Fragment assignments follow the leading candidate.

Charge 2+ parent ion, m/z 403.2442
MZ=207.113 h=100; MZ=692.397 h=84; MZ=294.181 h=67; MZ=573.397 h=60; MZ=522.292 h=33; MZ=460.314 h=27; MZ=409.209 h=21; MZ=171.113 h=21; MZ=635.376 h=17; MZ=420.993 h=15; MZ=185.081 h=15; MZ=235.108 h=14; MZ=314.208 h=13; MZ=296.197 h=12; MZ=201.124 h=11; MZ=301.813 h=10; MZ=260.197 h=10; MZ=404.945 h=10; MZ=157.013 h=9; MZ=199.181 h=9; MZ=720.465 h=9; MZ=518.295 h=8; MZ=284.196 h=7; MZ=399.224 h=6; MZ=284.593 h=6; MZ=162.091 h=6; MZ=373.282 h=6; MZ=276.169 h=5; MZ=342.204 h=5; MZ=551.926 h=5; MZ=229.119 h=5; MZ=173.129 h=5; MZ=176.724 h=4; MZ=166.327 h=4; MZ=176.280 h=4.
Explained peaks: 294.18 y2 +FK, 409.21 y3 +D, 522.29 y4 +L, 635.38 y5 +I, 692.40 y6 +G, 171.11 b2 +LG, 284.20 b3 +I, 276.17 y2-H2O, 342.20 internal ILD, 399.22 internal GILD
Best match: LGILDFK
Certainty: 0.99
Other contenders: none
PTMs: none | Chemical formula: C39H64N8O10 | Calculated monoisotopic mass: 804.4745 Da | Matched intensity: 41% | Bond coverage: 5 of 6 | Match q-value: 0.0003 | Protein match: Serine--tRNA ligase (serS, O66647) | Measured neutral mass: 804.474 Da

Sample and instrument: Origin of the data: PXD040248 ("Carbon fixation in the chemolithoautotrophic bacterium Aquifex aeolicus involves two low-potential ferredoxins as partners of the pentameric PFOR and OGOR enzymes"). Sample: Aquifex aeolicus. The sample: strain: VF5; material: cells; medium: SME mineral medium with H2/CO2 and thiosulfate; time: late exponential phase; extract: soluble fraction. The digesting enzyme was trypsin. Instrument: Q Exactive; fragmentation: HCD.